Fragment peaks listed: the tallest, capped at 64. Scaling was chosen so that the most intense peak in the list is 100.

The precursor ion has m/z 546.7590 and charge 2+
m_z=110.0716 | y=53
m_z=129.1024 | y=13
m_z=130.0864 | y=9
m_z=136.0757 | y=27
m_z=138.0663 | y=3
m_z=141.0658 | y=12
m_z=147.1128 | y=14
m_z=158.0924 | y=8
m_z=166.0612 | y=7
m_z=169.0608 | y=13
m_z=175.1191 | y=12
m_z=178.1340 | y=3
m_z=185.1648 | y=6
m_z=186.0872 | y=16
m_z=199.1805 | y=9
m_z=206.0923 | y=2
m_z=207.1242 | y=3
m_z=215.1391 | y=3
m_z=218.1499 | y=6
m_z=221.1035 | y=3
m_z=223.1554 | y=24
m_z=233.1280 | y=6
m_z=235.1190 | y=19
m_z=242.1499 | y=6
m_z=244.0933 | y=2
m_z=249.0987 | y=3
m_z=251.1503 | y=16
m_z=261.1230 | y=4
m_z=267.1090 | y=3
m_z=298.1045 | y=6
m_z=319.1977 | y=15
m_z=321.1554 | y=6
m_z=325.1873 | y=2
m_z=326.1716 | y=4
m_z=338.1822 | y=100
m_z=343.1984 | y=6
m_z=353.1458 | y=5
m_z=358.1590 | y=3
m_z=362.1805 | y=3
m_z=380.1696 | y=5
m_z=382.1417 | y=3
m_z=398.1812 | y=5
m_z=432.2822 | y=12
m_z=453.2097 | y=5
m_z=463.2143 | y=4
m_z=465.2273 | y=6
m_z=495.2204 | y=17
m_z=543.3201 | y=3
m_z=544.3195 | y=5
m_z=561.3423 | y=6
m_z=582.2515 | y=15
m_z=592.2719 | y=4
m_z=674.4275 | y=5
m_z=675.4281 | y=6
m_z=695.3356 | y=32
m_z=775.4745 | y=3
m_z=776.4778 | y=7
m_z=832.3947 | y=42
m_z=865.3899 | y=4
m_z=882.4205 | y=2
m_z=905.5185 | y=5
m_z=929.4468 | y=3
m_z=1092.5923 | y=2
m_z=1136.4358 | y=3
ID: YPHIEDYR
Match probability: 99%
Modified residues: none
Precursor mass error: -0.1 ppm
Explained intensity: 63%
Backbone bonds with an ion: 7 of 7
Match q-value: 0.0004
Source protein: Proteasome activator complex subunit 3 isoform X1 (LOC118268860, A0A9R0D430)
Residues: 195-202
Species: Spodoptera frugiperda
Precursor neutral mass: 1091.503 Da
Residues the ladder does not order: none
Explained peaks:
  175.1191 y1
  338.1822 y2
  453.2097 y3
  582.2515 y4
  695.3356 y5
  832.3947 y6
  929.4468 y7
  465.2273 y7(2+)
  261.1230 b2
  398.1812 b3
  158.0924 y1-NH3
  321.1554 y2-NH3
  380.1696 b3-H2O
  233.1280 a2
  207.1242 PH-CO internal
  223.1554 HI-CO internal
  235.1190 PH internal
  251.1503 HI internal
  358.1590 IED internal
  495.2204 HIED internal
  592.2719 PHIED internal
  110.0716 Imm-H
  136.0757 Imm-Y

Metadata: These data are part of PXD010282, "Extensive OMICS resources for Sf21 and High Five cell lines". Species in the dataset: Spodoptera frugiperda and Trichoplusia ni. Conditions of this sample: strain: Sf21; material: cells; extract: tryptic peptides, high pH reversed-phase prefractionated; method: MaxQuant Andromeda peak list, HCD FTMS. The protease here was trypsin. Fragments with a clear isotope pattern were recalculated as singly charged ions.